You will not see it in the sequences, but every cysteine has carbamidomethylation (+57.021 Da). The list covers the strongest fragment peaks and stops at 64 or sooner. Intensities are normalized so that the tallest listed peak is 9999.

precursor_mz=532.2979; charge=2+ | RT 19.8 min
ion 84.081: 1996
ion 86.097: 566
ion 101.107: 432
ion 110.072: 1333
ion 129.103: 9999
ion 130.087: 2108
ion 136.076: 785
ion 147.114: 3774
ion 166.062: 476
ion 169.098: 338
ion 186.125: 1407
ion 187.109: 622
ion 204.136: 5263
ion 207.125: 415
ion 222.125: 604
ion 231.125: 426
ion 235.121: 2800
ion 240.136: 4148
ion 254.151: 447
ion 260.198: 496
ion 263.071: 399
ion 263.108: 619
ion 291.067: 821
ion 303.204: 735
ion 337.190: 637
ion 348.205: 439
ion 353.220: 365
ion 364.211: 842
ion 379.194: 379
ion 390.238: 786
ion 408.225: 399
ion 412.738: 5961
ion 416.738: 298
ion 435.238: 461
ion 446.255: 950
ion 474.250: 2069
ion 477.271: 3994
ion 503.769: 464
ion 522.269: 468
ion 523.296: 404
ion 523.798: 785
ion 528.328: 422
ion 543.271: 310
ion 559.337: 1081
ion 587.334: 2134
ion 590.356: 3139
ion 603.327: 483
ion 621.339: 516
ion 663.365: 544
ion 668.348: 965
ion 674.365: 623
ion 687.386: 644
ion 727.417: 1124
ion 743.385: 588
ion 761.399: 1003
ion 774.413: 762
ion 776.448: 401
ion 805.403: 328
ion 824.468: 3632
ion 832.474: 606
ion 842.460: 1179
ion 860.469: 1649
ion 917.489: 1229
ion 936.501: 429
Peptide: [Gln->pyro-Glu]-QKPHISSVGK
Reliability: 99%
Calculated monoisotopic mass: 1062.5822 Da
Precursor mass error: -0.9 ppm
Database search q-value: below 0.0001
Peak labels: 147.114: y1, 204.136: y2, 303.204: y3, 390.238: y4, 477.271: y5, 590.356: y6, 727.417: y7, 364.211: y7 2+, 824.468: y8, 412.738: y8 2+, 240.136: b2, 337.190: b3, 474.250: b4, 587.334: b5, 674.365: b6, 761.399: b7, 860.469: b8, 917.489: b9, 129.103: y1-H2O, 130.087: y1-NH3, 186.125: y2-H2O, 187.109: y2-NH3, 222.125: b2-H2O, 743.385: b7-H2O, 842.460: b8-H2O, 446.255: a4, 559.337: a5, 832.474: a8, 523.296: precursor-H2O 2+, 207.125: int. PH-CO, 235.121: int. PH, 348.205: int. PHI, 435.238: int. PHIS, 522.269: int. PHISS, 621.339: int. PHISSV, 84.081: K-NH3 immonium, 86.097: L/I immonium, 101.107: K immonium, 110.072: H immonium

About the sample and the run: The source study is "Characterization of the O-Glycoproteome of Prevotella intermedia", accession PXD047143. Sample organism: Prevotella intermedia ATCC 25611 = DSM 20706. Sample details: strain: ATCC 25611. Peptides were produced with trypsin as the protease. The peptides were measured on Orbitrap Fusion Lumos.